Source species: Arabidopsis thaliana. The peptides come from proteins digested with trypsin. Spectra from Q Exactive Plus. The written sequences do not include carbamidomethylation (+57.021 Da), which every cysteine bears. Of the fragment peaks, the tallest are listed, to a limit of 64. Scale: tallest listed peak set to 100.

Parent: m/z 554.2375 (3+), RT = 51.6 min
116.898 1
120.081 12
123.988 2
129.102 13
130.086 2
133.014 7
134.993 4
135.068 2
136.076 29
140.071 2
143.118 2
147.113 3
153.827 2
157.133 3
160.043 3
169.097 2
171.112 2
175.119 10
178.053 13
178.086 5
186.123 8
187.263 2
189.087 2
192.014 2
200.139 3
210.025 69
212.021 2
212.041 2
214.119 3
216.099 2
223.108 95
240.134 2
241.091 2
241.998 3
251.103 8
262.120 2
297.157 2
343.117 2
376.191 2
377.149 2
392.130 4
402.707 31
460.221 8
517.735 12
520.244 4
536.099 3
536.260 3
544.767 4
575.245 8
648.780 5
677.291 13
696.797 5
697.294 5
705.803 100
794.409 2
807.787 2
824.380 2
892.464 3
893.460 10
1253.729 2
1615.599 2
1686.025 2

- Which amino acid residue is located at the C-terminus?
  The residue is arginine (R).

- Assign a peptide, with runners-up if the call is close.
  - SYGGFDDDQRGSNSR: 99%

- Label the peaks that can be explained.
  Imm-F at 120.081, Imm-Y at 136.076, y1 at 175.119, a2 at 223.108, b2 at 251.103, internal GGF at 262.120, y3 at 376.191, y7^2 at 402.707, y8^2 at 460.221, y9^2 at 517.735, y5 at 520.244, y10^2 at 575.245, y11^2 at 648.780, y12^2 at 677.291, y13-H2O^2 at 696.797, y13-NH3^2 at 697.294, y13^2 at 705.803

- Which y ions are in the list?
  y1, y3, y5, y7, y8, y9, y10, y11, y12 and y13.

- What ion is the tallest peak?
  The identity of the m/z 705.803 peak is y13^2: the last 13 residues (GGFDDDQRGSNSR), charge 2+.

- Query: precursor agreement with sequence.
  Calculated m/z: 554.2364; error: +2.0 ppm.

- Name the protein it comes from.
  Eukaryotic translation initiation factor 4B2 (EIF4B2, Q9SAD7), residues 136 to 150; number of other genes with the same peptide: 1.